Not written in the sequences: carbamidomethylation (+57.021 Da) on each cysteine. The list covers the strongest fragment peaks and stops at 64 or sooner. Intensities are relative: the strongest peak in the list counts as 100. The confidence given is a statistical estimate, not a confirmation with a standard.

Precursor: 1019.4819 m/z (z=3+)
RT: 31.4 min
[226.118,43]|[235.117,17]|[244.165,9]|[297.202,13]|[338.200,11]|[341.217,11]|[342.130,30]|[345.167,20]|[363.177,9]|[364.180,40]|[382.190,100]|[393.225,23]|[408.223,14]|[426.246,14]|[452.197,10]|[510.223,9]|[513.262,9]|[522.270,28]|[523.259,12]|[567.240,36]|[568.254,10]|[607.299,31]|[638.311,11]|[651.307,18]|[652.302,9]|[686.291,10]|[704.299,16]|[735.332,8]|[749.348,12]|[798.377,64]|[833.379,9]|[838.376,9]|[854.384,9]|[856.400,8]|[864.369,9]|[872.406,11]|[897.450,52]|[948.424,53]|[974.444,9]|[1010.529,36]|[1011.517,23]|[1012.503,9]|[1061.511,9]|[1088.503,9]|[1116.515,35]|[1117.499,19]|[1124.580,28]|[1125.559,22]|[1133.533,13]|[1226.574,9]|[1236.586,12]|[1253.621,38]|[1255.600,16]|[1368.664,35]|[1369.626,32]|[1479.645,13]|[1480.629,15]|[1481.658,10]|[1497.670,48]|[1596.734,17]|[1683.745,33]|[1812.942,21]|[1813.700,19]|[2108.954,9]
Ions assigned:
* 393.225 = y3+ +FAR
* 522.270 = y4+ +E
* 651.307 = y5+ +E
* 798.377 = y6+ +F
* 897.450 = y7+ +V
* 1010.529 = y8+ +L
* 1124.580 = y9+ +N
* 1253.621 = y10+ +E
* 1368.664 = y11+ +D
* 1497.670 = y12+ +Q[+0.9840]
* 749.348 = y12++
* 1596.734 = y13+ +V
* 382.190 = b3+ +LMH
* 607.299 = b5+ +PQ
* 948.424 = b8+ +PED
* 1116.515 = b10+ +PA
* 1236.586 = y10-NH3+
* 833.379 = y14-H2O++
* 364.180 = b3-H2O+
* 226.118 = int PQ
* 235.117 = int HP
* 342.130 = int PED
* 363.177 = int HPQ
* 510.223 = int PEDPA
* 567.240 = int PQPED
* 638.311 = int PEDPAK
Candidate peptides:
  LMHPQPEDPAKESVQ[+0.9840]DENLVFEEFAR (0.65)
  LMHPQPEDPAKESVQDEN[+0.9840]LVFEEFAR (0.25)
Protein's organism: Mus musculus; Neutral mass: 3055.424 Da

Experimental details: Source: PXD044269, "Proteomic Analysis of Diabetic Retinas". Source organism: Mus musculus. The study asks how diabetes changes the retinal proteome and O-glycoproteome in mice. Retinas from streptozotocin-induced diabetic and vehicle-treated control mice were taken 12 weeks after injection and analysed by global GeLC-MS/MS proteomics, with a separate O-glycan enriched workflow. Conditions of this sample: strain: C57BL/6J; material: retina; extract: global proteome (no glycan enrichment). Digestion: trypsin. Spectra from LTQ Orbitrap Velos, fragmentation method HCD.